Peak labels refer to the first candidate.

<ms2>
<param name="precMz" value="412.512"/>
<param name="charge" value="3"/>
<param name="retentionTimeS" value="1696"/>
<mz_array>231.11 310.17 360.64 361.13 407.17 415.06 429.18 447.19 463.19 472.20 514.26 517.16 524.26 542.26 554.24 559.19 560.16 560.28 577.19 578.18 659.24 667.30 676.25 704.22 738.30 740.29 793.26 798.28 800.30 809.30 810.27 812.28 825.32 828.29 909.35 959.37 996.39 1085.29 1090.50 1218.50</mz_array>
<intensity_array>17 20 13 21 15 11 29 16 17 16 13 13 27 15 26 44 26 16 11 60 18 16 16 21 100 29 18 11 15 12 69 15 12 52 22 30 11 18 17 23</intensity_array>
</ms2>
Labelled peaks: y2 = 310.17 | y4 = 577.19 | y5 = 676.25 | y9++ = 554.24 | b5 = 560.28 | y4-NH3 = 560.16 | y8-NH3++ = 472.20 | b5-H2O = 542.26 | b7-NH3 = 810.27 | b8-NH3 = 909.35
Likeliest peptide: QFNGLVDVYK with an iron(III) ion in place of three protons (+52.911 Da); the site is not settled (40%); else another sequence or form (60%)

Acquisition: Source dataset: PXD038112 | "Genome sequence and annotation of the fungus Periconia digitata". The sample analysed here came from Periconia digitata. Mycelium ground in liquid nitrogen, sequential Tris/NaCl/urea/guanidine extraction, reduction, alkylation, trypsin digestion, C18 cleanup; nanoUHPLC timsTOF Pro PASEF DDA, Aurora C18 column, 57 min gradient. Conditions of this sample: strain: Y3 (CNCM I-4278); material: mycelium. Digestion protease: trypsin. MS used: timsTOF Pro.